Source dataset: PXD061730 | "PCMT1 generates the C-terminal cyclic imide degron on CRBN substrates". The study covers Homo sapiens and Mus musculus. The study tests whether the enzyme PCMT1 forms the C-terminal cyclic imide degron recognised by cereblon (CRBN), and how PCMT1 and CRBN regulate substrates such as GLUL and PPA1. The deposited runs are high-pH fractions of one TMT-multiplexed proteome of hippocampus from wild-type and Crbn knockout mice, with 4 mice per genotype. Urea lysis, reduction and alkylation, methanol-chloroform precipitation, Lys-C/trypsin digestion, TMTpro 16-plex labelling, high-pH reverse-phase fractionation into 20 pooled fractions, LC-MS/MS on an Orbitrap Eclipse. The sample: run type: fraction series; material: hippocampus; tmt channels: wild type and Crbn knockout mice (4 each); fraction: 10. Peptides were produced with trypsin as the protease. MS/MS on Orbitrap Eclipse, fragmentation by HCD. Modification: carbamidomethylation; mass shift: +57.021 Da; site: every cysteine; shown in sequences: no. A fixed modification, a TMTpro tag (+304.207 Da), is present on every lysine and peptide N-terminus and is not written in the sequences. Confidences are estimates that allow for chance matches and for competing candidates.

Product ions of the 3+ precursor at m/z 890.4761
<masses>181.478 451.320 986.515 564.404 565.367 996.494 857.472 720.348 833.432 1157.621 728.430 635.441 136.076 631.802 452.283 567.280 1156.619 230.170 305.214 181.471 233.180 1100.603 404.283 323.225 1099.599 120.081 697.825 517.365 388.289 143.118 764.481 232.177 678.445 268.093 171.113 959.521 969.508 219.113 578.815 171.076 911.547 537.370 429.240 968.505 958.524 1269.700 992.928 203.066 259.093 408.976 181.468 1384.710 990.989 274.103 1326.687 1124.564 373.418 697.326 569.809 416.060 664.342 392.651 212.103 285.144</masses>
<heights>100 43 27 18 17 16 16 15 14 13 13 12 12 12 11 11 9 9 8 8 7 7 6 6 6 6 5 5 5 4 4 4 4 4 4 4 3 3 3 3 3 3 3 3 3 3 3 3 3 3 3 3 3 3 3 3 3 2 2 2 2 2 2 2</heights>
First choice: FLYEELGLDSTDAFEALK
Chance of being right: 0.99
Chemical formula: C111[13C]14H191N21[15N]4O38
Monoisotopic mass: 2668.4133 Da
Mass error: -2.6 ppm
Share of listed intensity explained: 43%
Backbone bonds with an ion: 13 of 17
Source protein: Prolyl endopeptidase-like (Prepl, Q8C167)
Protein's organism: Mus musculus
Precursor neutral mass: 2668.406 Da
Stretches of unproven order: D9-A13
Explained peaks:
451.320: y(1)
564.404: y(2)
635.441: y(3)
764.481: y(4)
911.547: y(5)
452.283: b(1)
565.367: b(2)
728.430: b(3)
857.472: b(4)
986.515: b(5)
1099.599: b(6)
1156.619: b(7)
1269.700: b(8)
968.505: b(5)-H2O
537.370: a(2)
958.524: a(5)
120.081: imm F
136.076: imm Y
305.214: whole tag
959.521: a(5) 13C
969.508: b(5)-H2O 13C
1100.603: b(6) 13C